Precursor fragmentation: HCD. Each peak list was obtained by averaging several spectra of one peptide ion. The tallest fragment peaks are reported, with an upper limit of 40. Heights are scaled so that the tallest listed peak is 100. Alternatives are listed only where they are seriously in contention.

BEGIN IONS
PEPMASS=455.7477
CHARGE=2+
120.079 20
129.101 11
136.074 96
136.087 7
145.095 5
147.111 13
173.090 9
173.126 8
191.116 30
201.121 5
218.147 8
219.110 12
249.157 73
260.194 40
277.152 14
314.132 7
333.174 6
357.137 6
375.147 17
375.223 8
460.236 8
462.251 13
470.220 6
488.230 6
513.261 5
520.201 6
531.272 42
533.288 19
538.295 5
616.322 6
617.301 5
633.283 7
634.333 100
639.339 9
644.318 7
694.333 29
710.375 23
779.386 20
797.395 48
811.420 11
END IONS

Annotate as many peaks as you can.
| m/z | ion |
|---|---|
| 147.11 | y1 +K |
| 260.19 | y2 +L |
| 375.22 | y3 +D |
| 462.25 | y4 +S |
| 533.29 | y5 +A |
| 634.33 | y6 +T |
| 797.40 | y7 +Y |
| 277.15 | b2 +IY |
| 129.10 | y1-18 |
| 616.32 | y6-18 |
| 617.30 | y6-17 |
| 779.39 | y7-18 |
| 633.28 | b6-18 |
| 249.16 | a2 |
| 145.10 | int(TA-28) |
| 173.09 | int(TA) |
| 375.15 | int(TASD) |
| 136.07 | imm(Y) |

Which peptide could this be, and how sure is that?
IYTASDLK 99%

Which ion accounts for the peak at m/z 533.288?
m/z 533.288, ion y5, the last 5 residues (ASDLK), charge 1+.

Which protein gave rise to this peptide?
3-hydroxydecanoyl-[acyl-carrier-protein] dehydratase (fabA, P0A6Q3), residues 155 to 162.

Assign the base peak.
Assignment for m/z 634.333: y6, i.e. the last 6 residues (TASDLK), charge 1+.